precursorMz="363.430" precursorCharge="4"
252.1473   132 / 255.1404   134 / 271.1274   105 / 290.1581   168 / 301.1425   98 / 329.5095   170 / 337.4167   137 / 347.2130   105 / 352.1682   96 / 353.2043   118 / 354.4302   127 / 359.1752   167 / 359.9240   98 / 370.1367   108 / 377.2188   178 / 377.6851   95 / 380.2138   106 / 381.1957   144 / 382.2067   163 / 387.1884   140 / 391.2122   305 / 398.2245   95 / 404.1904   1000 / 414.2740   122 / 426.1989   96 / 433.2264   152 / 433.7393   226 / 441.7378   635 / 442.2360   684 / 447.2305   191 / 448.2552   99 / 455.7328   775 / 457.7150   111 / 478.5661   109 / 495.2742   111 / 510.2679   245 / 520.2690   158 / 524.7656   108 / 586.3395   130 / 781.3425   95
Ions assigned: 404.19 y3 +NDR, 271.13 y4(2+) +H, 457.72 y7(2+) +PFE, 381.20 b3 +RSH, 391.21 b6(2+) +RPF, 455.73 b7(2+) +E, 426.20 b10(3+) +HND, 520.27 b4-NH3, 382.21 b6-H2O(2+), 447.23 b7-NH3(2+), 353.20 a3, 359.18 precursor-NH3(4+)
Matches: {"RSHRPFEHNDR": "99%"}
Modifications: none | Chemical formula: C60H91N25O18 | Theoretical neutral mass: 1449.6974 Da | Explained intensity: 41% | Order not shown by the fragments: R1-H3, P5-F6, N9-D10

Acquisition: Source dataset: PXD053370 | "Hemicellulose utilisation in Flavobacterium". Species sampled: Flavobacterium sp. F52. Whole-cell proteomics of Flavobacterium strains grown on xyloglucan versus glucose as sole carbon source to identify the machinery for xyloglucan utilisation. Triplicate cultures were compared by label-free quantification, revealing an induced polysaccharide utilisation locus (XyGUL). Sample conditions: strain: DSM2064 (UW101); material: whole cells; medium: minimal A medium with glucose. Digestion: trypsin. Spectra were acquired on Orbitrap Fusion.